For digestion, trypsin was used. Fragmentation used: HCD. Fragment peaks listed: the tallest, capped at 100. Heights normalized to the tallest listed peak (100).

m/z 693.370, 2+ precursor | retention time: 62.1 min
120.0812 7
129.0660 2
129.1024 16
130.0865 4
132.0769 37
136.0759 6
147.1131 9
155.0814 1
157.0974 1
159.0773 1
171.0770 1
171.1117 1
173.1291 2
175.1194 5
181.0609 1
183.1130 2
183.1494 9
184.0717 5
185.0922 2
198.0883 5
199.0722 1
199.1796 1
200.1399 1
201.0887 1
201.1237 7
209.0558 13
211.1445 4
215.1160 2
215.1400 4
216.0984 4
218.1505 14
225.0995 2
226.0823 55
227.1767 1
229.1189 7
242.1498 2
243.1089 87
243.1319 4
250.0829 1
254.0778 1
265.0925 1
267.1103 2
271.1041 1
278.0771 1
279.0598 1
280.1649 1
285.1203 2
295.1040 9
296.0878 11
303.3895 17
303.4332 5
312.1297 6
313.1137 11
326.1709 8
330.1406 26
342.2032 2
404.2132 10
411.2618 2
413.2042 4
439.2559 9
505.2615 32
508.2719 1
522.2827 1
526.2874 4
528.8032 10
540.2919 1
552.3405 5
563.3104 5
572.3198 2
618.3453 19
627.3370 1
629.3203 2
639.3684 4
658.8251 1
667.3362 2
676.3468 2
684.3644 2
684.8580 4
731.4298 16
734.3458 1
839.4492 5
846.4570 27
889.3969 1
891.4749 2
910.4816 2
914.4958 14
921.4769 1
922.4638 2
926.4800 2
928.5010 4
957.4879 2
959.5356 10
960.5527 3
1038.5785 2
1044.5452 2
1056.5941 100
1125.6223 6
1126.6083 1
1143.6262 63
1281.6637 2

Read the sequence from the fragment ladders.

The neutral mass is 1384.725 Da for the 2+ precursor at m/z 693.370.

y series (read from the C-terminus; start 19.018, water plus a proton):
y1 147.1131: +128.0953 = K
y2 218.1505: +71.0374 = A
y(n) 404.2132: +186.0627 = a gap, perhaps W, or A + D, or E + G
y(n) 505.2615: +101.0483 = T
y(n) 618.3453: +113.0838 = L/I
y(n) 731.4298: +113.0845 = L/I
y(n) 846.4570: +115.0272 = D
y(n) 959.5356: +113.0786 = L/I
y(n) 1056.5941: +97.0585 = P
y(n) 1143.6262: +87.0321 = S
Last y ion to MH+: 242.11 = a gap, perhaps N + Q

b series, reading in from the N-terminus, initial value a proton (1.007):
b2 243.1089: +242.1016 = a gap, perhaps N + Q
b3 330.1406: +87.0317 = S

Putting the steps together: (242.1016 Da)SPLDLLT(186.0627 Da)AK. This is not a full sequence. L stands for leucine or isoleucine, which have the same mass.

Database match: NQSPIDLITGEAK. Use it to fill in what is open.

NQ accounts for the 242.1016 gap (calc. 242.102).
GE accounts for the 186.0627 gap (calc. 186.064).
Whole peptide: calculated 1384.720 Da, measured 1384.725.

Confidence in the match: 0.99
Matched peaks: 1056.5941 = y10, 243.1089 = b2, 1143.6262 = y11, 226.0823 = b2-NH3, 505.2615 = y5, 846.4570 = y8, 330.1406 = b3, 618.3453 = y6, 129.1024 = y1-H2O, 731.4298 = y7, 218.1505 = y2, 313.1137 = b3-NH3, 528.8032 = y10++, 959.5356 = y9, 404.2132 = y4, 183.1494 = int. PI-CO, 147.1131 = y1, 439.2559 = int. PIDL, 326.1709 = int. PID, 201.1237 = y2-NH3, 229.1189 = int. ID, 1125.6223 = y11-H2O, 312.1297 = b3-H2O, 198.0883 = int. QS-H2O, 552.3405 = int. PIDLI, 563.3104 = y11-H2O++, 130.0865 = y1-NH3, 215.1400 = int. IT, 684.8580 = prec-NH3++, 216.0984 = int. QS, 413.2042 = int. SPID, 211.1445 = int. PI, 684.3644 = prec-H2O++, 342.2032 = int. IDL, 185.0922 = int. SP, 215.1160 = a2, 1038.5785 = y10-H2O, 572.3198 = y11++, 225.0995 = b2-H2O, 157.0974 = int. SP-CO, 159.0773 = int. TG, 1126.6083 = y11-NH3, 199.1796 = int. LI-CO, 627.3370 = y12-H2O++, 227.1767 = int. LI, 200.1399 = y2-H2O, 201.0887 = int. EA